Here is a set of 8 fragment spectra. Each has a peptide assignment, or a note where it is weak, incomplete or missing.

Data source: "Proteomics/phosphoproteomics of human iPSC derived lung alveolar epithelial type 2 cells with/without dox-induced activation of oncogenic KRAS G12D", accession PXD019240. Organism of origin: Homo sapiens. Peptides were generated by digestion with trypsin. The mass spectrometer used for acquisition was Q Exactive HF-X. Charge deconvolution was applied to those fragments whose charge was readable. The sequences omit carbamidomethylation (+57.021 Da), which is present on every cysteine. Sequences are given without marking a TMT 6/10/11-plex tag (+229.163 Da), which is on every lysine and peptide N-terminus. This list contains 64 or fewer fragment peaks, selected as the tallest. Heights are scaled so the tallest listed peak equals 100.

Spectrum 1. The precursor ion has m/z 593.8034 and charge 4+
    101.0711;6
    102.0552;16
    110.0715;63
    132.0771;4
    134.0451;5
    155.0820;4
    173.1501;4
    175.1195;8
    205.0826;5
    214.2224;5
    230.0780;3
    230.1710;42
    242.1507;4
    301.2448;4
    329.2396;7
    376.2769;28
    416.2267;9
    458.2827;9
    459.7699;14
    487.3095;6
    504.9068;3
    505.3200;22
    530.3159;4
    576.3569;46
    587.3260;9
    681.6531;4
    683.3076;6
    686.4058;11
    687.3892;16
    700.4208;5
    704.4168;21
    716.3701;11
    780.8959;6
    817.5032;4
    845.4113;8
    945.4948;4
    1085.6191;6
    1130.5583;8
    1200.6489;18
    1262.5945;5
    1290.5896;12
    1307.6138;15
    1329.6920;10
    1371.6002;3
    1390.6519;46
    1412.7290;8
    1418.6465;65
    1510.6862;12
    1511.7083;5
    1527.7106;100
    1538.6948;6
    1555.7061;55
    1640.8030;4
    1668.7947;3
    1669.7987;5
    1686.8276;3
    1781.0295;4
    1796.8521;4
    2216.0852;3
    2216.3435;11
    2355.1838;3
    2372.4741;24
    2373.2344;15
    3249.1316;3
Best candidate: VEEEEERCQHLQAEK
Conf.: 99%
PTMs: only the fixed ones
Chemical formula: C93[13C]8H164N26[15N]2O35S
Precursor mass error: +0.1 ppm
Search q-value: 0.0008
Order not fixed by the main ion series: E6-R7
Explained peaks:
    101.0711;6 [Q immonium]
    102.0552;16 [E immonium]
    110.0715;63 [H immonium]
    132.0771;4 [?]
    134.0451;5 [?]
    155.0820;4 [?]
    173.1501;4 [?]
    175.1195;8 [?]
    205.0826;5 [?]
    214.2224;5 [?]
    230.0780;3 [?]
    230.1710;42 [cleaved tag]
    242.1507;4 [int LQ]
    301.2448;4 [a1]
    329.2396;7 [b1]
    376.2769;28 [y1]
    416.2267;9 [?]
    458.2827;9 [b2]
    459.7699;14 [?]
    487.3095;6 [y2-H2O]
    504.9068;3 [?]
    505.3200;22 [y2]
    530.3159;4 [?]
    576.3569;46 [y3]
    587.3260;9 [b3]
    681.6531;4 [?]
    683.3076;6 [?]
    686.4058;11 [y4-H2O]
    687.3892;16 [y4-NH3]
    700.4208;5 [?]
    704.4168;21 [y4]
    716.3701;11 [b4]
    780.8959;6 [?]
    817.5032;4 [y5]
    845.4113;8 [b5]
    945.4948;4 [?]
    1085.6191;6 [?]
    1130.5583;8 [b7]
    1200.6489;18 [?]
    1262.5945;5 [a8]
    1290.5896;12 [b8]
    1307.6138;15 [?]
    1329.6920;10 [?]
    1371.6002;3 [?]
    1390.6519;46 [a9]
    1412.7290;8 [?]
    1418.6465;65 [b9]
    1510.6862;12 [?]
    1511.7083;5 [?]
    1527.7106;100 [a10]
    1538.6948;6 [?]
    1555.7061;55 [b10]
    1640.8030;4 [a11]
    1668.7947;3 [b11]
    1669.7987;5 [b11+i]
    1686.8276;3 [?]
    1781.0295;4 [?]
    1796.8521;4 [b12]
    2216.0852;3 [?]
    2216.3435;11 [?]
    2355.1838;3 [?]
    2372.4741;24 [?]
    2373.2344;15 [?]
    3249.1316;3 [?]

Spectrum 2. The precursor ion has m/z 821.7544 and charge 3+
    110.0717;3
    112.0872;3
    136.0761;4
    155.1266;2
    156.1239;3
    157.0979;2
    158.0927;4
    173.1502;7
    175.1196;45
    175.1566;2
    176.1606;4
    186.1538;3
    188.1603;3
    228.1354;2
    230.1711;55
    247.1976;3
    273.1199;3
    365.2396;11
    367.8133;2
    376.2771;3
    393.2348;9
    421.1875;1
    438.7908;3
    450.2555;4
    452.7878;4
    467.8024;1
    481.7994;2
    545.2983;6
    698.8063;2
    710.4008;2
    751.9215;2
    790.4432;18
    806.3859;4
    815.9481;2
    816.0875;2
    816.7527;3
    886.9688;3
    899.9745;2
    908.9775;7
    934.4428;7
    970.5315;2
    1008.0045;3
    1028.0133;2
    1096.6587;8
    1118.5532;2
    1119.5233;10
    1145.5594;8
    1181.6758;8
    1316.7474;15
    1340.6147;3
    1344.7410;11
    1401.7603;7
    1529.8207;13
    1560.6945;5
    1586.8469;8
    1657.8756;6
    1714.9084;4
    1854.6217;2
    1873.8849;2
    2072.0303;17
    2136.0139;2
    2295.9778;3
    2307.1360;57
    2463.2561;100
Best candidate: YGPKGYGYGQGAGTLNMDR
Conf.: 99%
PTMs: only the fixed ones
Chemical formula: C103[13C]8H169N27[15N]2O32S
Precursor mass error: -0.2 ppm
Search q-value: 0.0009
Order not fixed by the main ion series: P3-K4, G5-G7, T14-N16, M17-D18
Explained peaks:
    110.0717;3 [?]
    112.0872;3 [R-NH3 immonium]
    136.0761;4 [Y immonium]
    155.1266;2 [?]
    156.1239;3 [?]
    157.0979;2 [?]
    158.0927;4 [y1-NH3]
    173.1502;7 [?]
    175.1196;45 [y1]
    175.1566;2 [?]
    176.1606;4 [?]
    186.1538;3 [?]
    188.1603;3 [?]
    228.1354;2 [?]
    230.1711;55 [cleaved tag]
    247.1976;3 [?]
    273.1199;3 [y2-NH3]
    365.2396;11 [a1]
    367.8133;2 [?]
    376.2771;3 [?]
    393.2348;9 [b1]
    421.1875;1 [y3]
    438.7908;3 [?]
    450.2555;4 [b2]
    452.7878;4 [b4²⁺]
    467.8024;1 [?]
    481.7994;2 [?]
    545.2983;6 [?]
    698.8063;2 [?]
    710.4008;2 [?]
    751.9215;2 [?]
    790.4432;18 [?]
    806.3859;4 [y7]
    815.9481;2 [?]
    816.0875;2 [parent-NH3³⁺]
    816.7527;3 [?]
    886.9688;3 [?]
    899.9745;2 [?]
    908.9775;7 [?]
    934.4428;7 [y9]
    970.5315;2 [?]
    1008.0045;3 [?]
    1028.0133;2 [?]
    1096.6587;8 [?]
    1118.5532;2 [?]
    1119.5233;10 [y11]
    1145.5594;8 [?]
    1181.6758;8 [b7]
    1316.7474;15 [a8]
    1340.6147;3 [?]
    1344.7410;11 [b8]
    1401.7603;7 [b9]
    1529.8207;13 [b10]
    1560.6945;5 [?]
    1586.8469;8 [b11]
    1657.8756;6 [b12]
    1714.9084;4 [b13]
    1854.6217;2 [?]
    1873.8849;2 [?]
    2072.0303;17 [?]
    2136.0139;2 [?]
    2295.9778;3 [?]
    2307.1360;57 [?]
    2463.2561;100 [parent]

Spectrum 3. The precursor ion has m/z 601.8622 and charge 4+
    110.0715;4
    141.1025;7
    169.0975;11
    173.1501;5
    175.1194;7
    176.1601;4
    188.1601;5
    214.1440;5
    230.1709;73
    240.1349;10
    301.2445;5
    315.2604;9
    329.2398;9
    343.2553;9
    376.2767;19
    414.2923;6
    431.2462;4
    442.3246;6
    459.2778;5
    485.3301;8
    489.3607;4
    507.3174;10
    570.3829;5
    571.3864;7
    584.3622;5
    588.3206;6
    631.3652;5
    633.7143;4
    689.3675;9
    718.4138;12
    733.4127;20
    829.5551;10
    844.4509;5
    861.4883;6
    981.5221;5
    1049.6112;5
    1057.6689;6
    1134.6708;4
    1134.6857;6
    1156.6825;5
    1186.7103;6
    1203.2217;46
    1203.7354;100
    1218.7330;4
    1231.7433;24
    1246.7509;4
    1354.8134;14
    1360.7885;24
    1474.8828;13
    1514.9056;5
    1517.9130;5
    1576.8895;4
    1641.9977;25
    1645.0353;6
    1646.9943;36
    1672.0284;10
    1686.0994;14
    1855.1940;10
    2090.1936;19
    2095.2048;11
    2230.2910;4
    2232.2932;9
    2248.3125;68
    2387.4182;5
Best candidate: IKEVEEKQPEMK
Conf.: 90%
PTMs: only the fixed ones
Chemical formula: C96[13C]16H190N20[15N]4O30S
Precursor mass error: -0.9 ppm
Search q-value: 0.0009
Order not fixed by the main ion series: K2-E3, V4-E5, K7-Q8, P9-E10
Explained peaks:
    110.0715;4 [?]
    141.1025;7 [?]
    169.0975;11 [?]
    173.1501;5 [?]
    175.1194;7 [?]
    176.1601;4 [?]
    188.1601;5 [?]
    214.1440;5 [?]
    230.1709;73 [cleaved tag]
    240.1349;10 [?]
    301.2445;5 [?]
    315.2604;9 [a1]
    329.2398;9 [?]
    343.2553;9 [b1]
    376.2767;19 [y1]
    414.2923;6 [?]
    431.2462;4 [?]
    442.3246;6 [?]
    459.2778;5 [?]
    485.3301;8 [?]
    489.3607;4 [?]
    507.3174;10 [y2]
    570.3829;5 [?]
    571.3864;7 [?]
    584.3622;5 [?]
    588.3206;6 [?]
    631.3652;5 [?]
    633.7143;4 [?]
    689.3675;9 [?]
    718.4138;12 [?]
    733.4127;20 [y4]
    829.5551;10 [b3]
    844.4509;5 [y5-NH3]
    861.4883;6 [?]
    981.5221;5 [?]
    1049.6112;5 [?]
    1057.6689;6 [b5]
    1134.6708;4 [?]
    1134.6857;6 [?]
    1156.6825;5 [?]
    1186.7103;6 [b6]
    1203.2217;46 [?]
    1203.7354;100 [?]
    1218.7330;4 [y6]
    1231.7433;24 [?]
    1246.7509;4 [?]
    1354.8134;14 [?]
    1360.7885;24 [?]
    1474.8828;13 [?]
    1514.9056;5 [?]
    1517.9130;5 [?]
    1576.8895;4 [?]
    1641.9977;25 [?]
    1645.0353;6 [?]
    1646.9943;36 [?]
    1672.0284;10 [b8]
    1686.0994;14 [?]
    1855.1940;10 [?]
    2090.1936;19 [?]
    2095.2048;11 [?]
    2230.2910;4 [?]
    2232.2932;9 [?]
    2248.3125;68 [?]
    2387.4182;5 [?]

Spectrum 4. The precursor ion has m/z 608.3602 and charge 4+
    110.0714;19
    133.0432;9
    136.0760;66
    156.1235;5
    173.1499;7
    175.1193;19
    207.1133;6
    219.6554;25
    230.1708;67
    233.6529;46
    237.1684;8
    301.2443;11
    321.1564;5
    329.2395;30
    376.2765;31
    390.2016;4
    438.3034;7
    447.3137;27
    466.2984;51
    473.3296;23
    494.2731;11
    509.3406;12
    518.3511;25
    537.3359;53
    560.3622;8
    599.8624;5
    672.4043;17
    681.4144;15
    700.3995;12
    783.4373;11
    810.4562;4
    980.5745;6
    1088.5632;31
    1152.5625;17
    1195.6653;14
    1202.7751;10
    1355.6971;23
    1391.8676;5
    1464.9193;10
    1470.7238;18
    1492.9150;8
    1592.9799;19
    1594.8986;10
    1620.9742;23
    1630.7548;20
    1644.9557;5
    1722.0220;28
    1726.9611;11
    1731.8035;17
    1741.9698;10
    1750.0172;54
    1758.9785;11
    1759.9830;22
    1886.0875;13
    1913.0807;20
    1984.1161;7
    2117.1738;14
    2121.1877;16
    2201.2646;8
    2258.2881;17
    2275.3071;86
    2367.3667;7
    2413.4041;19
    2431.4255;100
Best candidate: CVKKTSTQEYAAK
Conf.: 99%
PTMs: only the fixed ones
Chemical formula: C96[13C]16H188N22[15N]4O30S
Precursor mass error: -0.3 ppm
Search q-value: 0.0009
Order not fixed by the main ion series: V2-S6
Explained peaks:
    110.0714;19 [?]
    133.0432;9 [C(cam) immonium]
    136.0760;66 [Y immonium]
    156.1235;5 [?]
    173.1499;7 [?]
    175.1193;19 [?]
    207.1133;6 [?]
    219.6554;25 [?]
    230.1708;67 [cleaved tag]
    233.6529;46 [?]
    237.1684;8 [?]
    301.2443;11 [?]
    321.1564;5 [?]
    329.2395;30 [?]
    376.2765;31 [y1]
    390.2016;4 [b1]
    438.3034;7 [?]
    447.3137;27 [y2]
    466.2984;51 [?]
    473.3296;23 [?]
    494.2731;11 [?]
    509.3406;12 [?]
    518.3511;25 [y3]
    537.3359;53 [?]
    560.3622;8 [?]
    599.8624;5 [?]
    672.4043;17 [?]
    681.4144;15 [y4]
    700.3995;12 [?]
    783.4373;11 [?]
    810.4562;4 [y5]
    980.5745;6 [?]
    1088.5632;31 [?]
    1152.5625;17 [?]
    1195.6653;14 [?]
    1202.7751;10 [?]
    1355.6971;23 [?]
    1391.8676;5 [b6]
    1464.9193;10 [a7]
    1470.7238;18 [?]
    1492.9150;8 [b7]
    1592.9799;19 [a8]
    1594.8986;10 [?]
    1620.9742;23 [b8]
    1630.7548;20 [?]
    1644.9557;5 [?]
    1722.0220;28 [a9]
    1726.9611;11 [?]
    1731.8035;17 [?]
    1741.9698;10 [?]
    1750.0172;54 [b9]
    1758.9785;11 [?]
    1759.9830;22 [?]
    1886.0875;13 [?]
    1913.0807;20 [b10]
    1984.1161;7 [b11]
    2117.1738;14 [?]
    2121.1877;16 [?]
    2201.2646;8 [?]
    2258.2881;17 [?]
    2275.3071;86 [?]
    2367.3667;7 [?]
    2413.4041;19 [?]
    2431.4255;100 [?]

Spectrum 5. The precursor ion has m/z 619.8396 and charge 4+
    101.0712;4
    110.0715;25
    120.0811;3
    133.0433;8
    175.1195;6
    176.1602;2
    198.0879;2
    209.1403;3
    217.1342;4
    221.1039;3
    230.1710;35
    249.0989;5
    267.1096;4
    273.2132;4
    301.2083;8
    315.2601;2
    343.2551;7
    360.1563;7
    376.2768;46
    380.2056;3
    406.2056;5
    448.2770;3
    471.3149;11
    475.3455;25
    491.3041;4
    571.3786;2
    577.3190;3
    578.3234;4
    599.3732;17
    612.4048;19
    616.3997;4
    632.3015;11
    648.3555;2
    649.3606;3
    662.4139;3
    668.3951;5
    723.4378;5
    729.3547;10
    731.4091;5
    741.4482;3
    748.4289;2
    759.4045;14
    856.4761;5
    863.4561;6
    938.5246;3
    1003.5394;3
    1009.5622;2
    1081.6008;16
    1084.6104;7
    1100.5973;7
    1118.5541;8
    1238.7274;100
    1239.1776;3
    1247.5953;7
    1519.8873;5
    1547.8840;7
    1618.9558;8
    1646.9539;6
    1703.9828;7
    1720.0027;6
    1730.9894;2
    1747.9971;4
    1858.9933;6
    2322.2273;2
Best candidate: NSMDRPKLFVTPPEGSSR
Conf.: 90%
PTMs: only the fixed ones
Chemical formula: C102[13C]8H180N28[15N]2O32S
Precursor mass error: -0.7 ppm
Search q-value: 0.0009
Order not fixed by the main ion series: N1-F9, P13-E14, G15-S17
Explained peaks:
    101.0712;4 [?]
    110.0715;25 [?]
    120.0811;3 [F immonium]
    133.0433;8 [?]
    175.1195;6 [y1]
    176.1602;2 [?]
    198.0879;2 [?]
    209.1403;3 [?]
    217.1342;4 [?]
    221.1039;3 [?]
    230.1710;35 [cleaved tag]
    249.0989;5 [?]
    267.1096;4 [?]
    273.2132;4 [?]
    301.2083;8 [?]
    315.2601;2 [?]
    343.2551;7 [?]
    360.1563;7 [?]
    376.2768;46 [?]
    380.2056;3 [?]
    406.2056;5 [y4]
    448.2770;3 [?]
    471.3149;11 [?]
    475.3455;25 [?]
    491.3041;4 [?]
    571.3786;2 [?]
    577.3190;3 [?]
    578.3234;4 [?]
    599.3732;17 [?]
    612.4048;19 [?]
    616.3997;4 [?]
    632.3015;11 [y6]
    648.3555;2 [?]
    649.3606;3 [?]
    662.4139;3 [?]
    668.3951;5 [?]
    723.4378;5 [?]
    729.3547;10 [y7]
    731.4091;5 [?]
    741.4482;3 [?]
    748.4289;2 [?]
    759.4045;14 [?]
    856.4761;5 [?]
    863.4561;6 [?]
    938.5246;3 [?]
    1003.5394;3 [?]
    1009.5622;2 [?]
    1081.6008;16 [?]
    1084.6104;7 [?]
    1100.5973;7 [?]
    1118.5541;8 [?]
    1238.7274;100 [?]
    1239.1776;3 [?]
    1247.5953;7 [?]
    1519.8873;5 [a9]
    1547.8840;7 [b9]
    1618.9558;8 [a10]
    1646.9539;6 [b10]
    1703.9828;7 [?]
    1720.0027;6 [a11]
    1730.9894;2 [?]
    1747.9971;4 [b11]
    1858.9933;6 [?]
    2322.2273;2 [?]

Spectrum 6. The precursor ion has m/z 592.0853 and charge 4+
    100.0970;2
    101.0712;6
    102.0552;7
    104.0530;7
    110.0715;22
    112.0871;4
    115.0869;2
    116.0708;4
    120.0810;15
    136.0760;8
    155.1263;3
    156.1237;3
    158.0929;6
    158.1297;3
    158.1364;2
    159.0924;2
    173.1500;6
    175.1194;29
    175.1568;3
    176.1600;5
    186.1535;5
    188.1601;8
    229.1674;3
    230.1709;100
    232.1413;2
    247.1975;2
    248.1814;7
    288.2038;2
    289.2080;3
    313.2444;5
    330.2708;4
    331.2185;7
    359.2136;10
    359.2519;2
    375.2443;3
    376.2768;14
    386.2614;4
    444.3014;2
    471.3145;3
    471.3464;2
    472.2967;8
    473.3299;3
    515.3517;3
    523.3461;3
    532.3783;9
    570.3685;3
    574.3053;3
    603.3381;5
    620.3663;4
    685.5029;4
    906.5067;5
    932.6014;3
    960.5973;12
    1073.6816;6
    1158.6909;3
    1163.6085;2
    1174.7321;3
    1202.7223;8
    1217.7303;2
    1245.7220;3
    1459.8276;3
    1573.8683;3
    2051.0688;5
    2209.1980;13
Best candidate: ELMKLEQENMEKR
Conf.: 99%
PTMs: only the fixed ones
Chemical formula: C93[13C]12H180N23[15N]3O30S2
Precursor mass error: +0.3 ppm
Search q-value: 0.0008
Order not fixed by the main ion series: Q7-E8, M10-E11
Explained peaks:
    100.0970;2 [?]
    101.0712;6 [Q immonium]
    102.0552;7 [E immonium]
    104.0530;7 [M immonium]
    110.0715;22 [?]
    112.0871;4 [R-NH3 immonium]
    115.0869;2 [?]
    116.0708;4 [?]
    120.0810;15 [?]
    136.0760;8 [?]
    155.1263;3 [?]
    156.1237;3 [?]
    158.0929;6 [y1-NH3]
    158.1297;3 [?]
    158.1364;2 [?]
    159.0924;2 [?]
    173.1500;6 [?]
    175.1194;29 [y1]
    175.1568;3 [?]
    176.1600;5 [?]
    186.1535;5 [?]
    188.1601;8 [?]
    229.1674;3 [?]
    230.1709;100 [cleaved tag]
    232.1413;2 [?]
    247.1975;2 [?]
    248.1814;7 [?]
    288.2038;2 [?]
    289.2080;3 [?]
    313.2444;5 [?]
    330.2708;4 [?]
    331.2185;7 [?]
    359.2136;10 [b1]
    359.2519;2 [?]
    375.2443;3 [?]
    376.2768;14 [?]
    386.2614;4 [?]
    444.3014;2 [a2]
    471.3145;3 [?]
    471.3464;2 [?]
    472.2967;8 [b2]
    473.3299;3 [?]
    515.3517;3 [y2-NH3]
    523.3461;3 [?]
    532.3783;9 [y2]
    570.3685;3 [?]
    574.3053;3 [?]
    603.3381;5 [b3]
    620.3663;4 [?]
    685.5029;4 [?]
    906.5067;5 [y5]
    932.6014;3 [a4]
    960.5973;12 [b4]
    1073.6816;6 [b5]
    1158.6909;3 [?]
    1163.6085;2 [y7]
    1174.7321;3 [a6]
    1202.7223;8 [b6]
    1217.7303;2 [?]
    1245.7220;3 [?]
    1459.8276;3 [b8]
    1573.8683;3 [b9]
    2051.0688;5 [?]
    2209.1980;13 [?]

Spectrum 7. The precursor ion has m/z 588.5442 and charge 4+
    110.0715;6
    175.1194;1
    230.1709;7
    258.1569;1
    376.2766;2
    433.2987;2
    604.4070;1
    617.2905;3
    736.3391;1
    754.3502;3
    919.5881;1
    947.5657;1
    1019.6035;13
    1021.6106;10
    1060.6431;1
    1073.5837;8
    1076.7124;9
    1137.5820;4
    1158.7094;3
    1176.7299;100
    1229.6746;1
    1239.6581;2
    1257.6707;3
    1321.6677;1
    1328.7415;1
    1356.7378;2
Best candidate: M[Oxidation]CKQDPSVLHTEEM[Oxidation]R
Conf.: 60%
Not ruled out: another sequence or form (40%)
Explained peaks:
    110.0715;6 [H immonium]
    175.1194;1 [y1]
    230.1709;7 [cleaved tag]
    258.1569;1 [y2-CH4SO]
    376.2766;2 [?]
    433.2987;2 [?]
    604.4070;1 [?]
    617.2905;3 [y5-CH4SO]
    736.3391;1 [?]
    754.3502;3 [y6-CH4SO]
    919.5881;1 [?]
    947.5657;1 [?]
    1019.6035;13 [?]
    1021.6106;10 [?]
    1060.6431;1 [?]
    1073.5837;8 [b5-CH4SO]
    1076.7124;9 [?]
    1137.5820;4 [b5]
    1158.7094;3 [?]
    1176.7299;100 [?]
    1229.6746;1 [?]
    1239.6581;2 [?]
    1257.6707;3 [b7-CH4SO]
    1321.6677;1 [b7]
    1328.7415;1 [?]
    1356.7378;2 [b8-CH4SO]

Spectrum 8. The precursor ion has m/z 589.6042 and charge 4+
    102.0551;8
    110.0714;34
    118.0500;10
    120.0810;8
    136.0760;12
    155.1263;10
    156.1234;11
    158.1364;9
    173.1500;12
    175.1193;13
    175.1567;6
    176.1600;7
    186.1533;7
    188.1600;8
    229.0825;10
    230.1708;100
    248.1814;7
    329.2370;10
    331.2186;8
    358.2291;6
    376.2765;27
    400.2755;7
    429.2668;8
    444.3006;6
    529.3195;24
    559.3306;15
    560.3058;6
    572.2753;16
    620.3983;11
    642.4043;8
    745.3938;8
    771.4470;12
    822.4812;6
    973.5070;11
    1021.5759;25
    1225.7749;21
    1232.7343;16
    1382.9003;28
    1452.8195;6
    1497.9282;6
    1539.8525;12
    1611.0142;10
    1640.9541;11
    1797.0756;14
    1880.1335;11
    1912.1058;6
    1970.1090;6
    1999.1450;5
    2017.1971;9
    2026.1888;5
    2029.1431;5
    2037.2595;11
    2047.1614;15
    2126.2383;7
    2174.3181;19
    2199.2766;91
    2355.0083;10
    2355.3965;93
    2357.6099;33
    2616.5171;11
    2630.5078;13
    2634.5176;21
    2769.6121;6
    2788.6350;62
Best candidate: TLDGELDEKYKK
Conf.: 90%
PTMs: only the fixed ones
Chemical formula: C95[13C]16H183N19[15N]4O31
Precursor mass error: +0.4 ppm
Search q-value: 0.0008
Order not fixed by the main ion series: G4-E5, E8-K11
Explained peaks:
    102.0551;8 [E immonium]
    110.0714;34 [?]
    118.0500;10 [?]
    120.0810;8 [?]
    136.0760;12 [Y immonium]
    155.1263;10 [?]
    156.1234;11 [?]
    158.1364;9 [?]
    173.1500;12 [?]
    175.1193;13 [?]
    175.1567;6 [?]
    176.1600;7 [?]
    186.1533;7 [?]
    188.1600;8 [?]
    229.0825;10 [?]
    230.1708;100 [cleaved tag]
    248.1814;7 [?]
    329.2370;10 [?]
    331.2186;8 [b1]
    358.2291;6 [?]
    376.2765;27 [y1]
    400.2755;7 [?]
    429.2668;8 [?]
    444.3006;6 [b2]
    529.3195;24 [?]
    559.3306;15 [b3]
    560.3058;6 [?]
    572.2753;16 [?]
    620.3983;11 [?]
    642.4043;8 [?]
    745.3938;8 [b5]
    771.4470;12 [?]
    822.4812;6 [?]
    973.5070;11 [b7]
    1021.5759;25 [?]
    1225.7749;21 [?]
    1232.7343;16 [?]
    1382.9003;28 [y5]
    1452.8195;6 [?]
    1497.9282;6 [y6]
    1539.8525;12 [?]
    1611.0142;10 [y7]
    1640.9541;11 [?]
    1797.0756;14 [y9]
    1880.1335;11 [?]
    1912.1058;6 [y10]
    1970.1090;6 [?]
    1999.1450;5 [?]
    2017.1971;9 [?]
    2026.1888;5 [?]
    2029.1431;5 [?]
    2037.2595;11 [?]
    2047.1614;15 [?]
    2126.2383;7 [?]
    2174.3181;19 [?]
    2199.2766;91 [?]
    2355.0083;10 [?]
    2355.3965;93 [parent]
    2357.6099;33 [?]
    2616.5171;11 [?]
    2630.5078;13 [?]
    2634.5176;21 [?]
    2769.6121;6 [?]
    2788.6350;62 [?]